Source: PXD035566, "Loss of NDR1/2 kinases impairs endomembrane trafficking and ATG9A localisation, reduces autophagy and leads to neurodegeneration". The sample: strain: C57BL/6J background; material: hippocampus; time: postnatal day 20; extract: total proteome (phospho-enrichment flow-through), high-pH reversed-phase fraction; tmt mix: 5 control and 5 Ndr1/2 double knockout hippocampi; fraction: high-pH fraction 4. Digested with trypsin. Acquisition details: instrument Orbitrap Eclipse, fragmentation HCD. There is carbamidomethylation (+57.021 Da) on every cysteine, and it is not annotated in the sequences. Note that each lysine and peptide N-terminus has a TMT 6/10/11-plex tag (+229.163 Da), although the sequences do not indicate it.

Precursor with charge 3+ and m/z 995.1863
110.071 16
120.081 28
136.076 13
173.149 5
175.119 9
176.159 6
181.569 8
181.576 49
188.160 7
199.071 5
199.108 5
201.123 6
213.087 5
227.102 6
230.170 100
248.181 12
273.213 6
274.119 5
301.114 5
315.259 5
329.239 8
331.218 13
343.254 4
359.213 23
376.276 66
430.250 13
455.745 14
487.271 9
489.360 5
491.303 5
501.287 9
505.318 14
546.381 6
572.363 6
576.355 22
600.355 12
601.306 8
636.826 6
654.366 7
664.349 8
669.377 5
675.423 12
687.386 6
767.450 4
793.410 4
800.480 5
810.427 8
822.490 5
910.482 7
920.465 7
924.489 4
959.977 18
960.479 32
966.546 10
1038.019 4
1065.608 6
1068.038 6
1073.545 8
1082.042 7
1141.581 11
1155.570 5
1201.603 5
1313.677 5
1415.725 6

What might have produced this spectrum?
EAGLSWREFLAEGQDVGSFVAEK
Estimated probability: 99%
Other possibilities: nothing close

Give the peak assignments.
120.081 → Imm-F
230.170 → tag ion
301.114 → internal GQD
331.218 → a1+
359.213 → b1+
376.276 → y1+
430.250 → b2+
487.271 → b3+
505.318 → y2+
572.363 → a4+
576.355 → y3+
600.355 → b4+
669.377 → b5-H2O+
675.423 → y4+
687.386 → b5+
822.490 → y5+
959.977 → b15++
960.479 → b15++ 13C
966.546 → y7+
1038.019 → b17++
1065.608 → y8+
1141.581 → b8-NH3+

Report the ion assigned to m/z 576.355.
What appears at m/z 576.355 is y3+, namely the last 3 residues (AEK), charge 1+.